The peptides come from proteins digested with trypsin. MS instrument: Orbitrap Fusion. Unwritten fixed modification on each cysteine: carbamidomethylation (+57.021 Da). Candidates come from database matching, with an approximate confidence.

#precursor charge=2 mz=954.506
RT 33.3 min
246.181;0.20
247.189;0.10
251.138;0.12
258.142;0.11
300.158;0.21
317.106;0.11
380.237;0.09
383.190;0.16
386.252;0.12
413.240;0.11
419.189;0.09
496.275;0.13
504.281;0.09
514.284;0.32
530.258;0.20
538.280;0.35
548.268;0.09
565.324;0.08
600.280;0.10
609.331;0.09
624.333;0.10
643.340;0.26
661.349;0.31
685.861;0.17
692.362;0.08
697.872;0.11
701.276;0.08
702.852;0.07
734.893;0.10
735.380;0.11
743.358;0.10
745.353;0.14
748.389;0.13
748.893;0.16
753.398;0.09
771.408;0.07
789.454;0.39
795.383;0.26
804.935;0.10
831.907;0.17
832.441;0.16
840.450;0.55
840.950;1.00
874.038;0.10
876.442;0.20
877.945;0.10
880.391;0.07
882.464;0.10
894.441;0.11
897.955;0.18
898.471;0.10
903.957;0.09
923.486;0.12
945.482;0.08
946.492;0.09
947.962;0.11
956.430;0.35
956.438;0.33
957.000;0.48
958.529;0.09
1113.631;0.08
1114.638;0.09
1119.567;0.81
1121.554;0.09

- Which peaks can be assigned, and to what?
  - y2, 246.181
- y4, 538.280
- y5, 609.331
- y7, 795.383
- y8, 894.441
- y10, 1119.567
- y11^2, 624.333
- y12^2, 697.872
- y13^2, 748.389
- y14^2, 804.935
- y15^2, 840.450
- y16^2, 897.955
- b3, 300.158
- b4, 413.240
- b5, 514.284
- b6, 661.349
- b7, 789.454
- b10, 1113.631
- b13^2, 685.861
- b15^2, 831.907
- y8-H2O, 876.442
- b5-H2O, 496.275
- b6-H2O, 643.340
- y13^2 13C, 748.893
- y15^2 13C, 840.950
- b10 13C, 1114.638

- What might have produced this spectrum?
  IDALTFKPQVGEAYEVK (prob. 0.99)

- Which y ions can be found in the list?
  y2, y4, y5, y7, y8, y10, y11, y12, y13, y14, y15 and y16.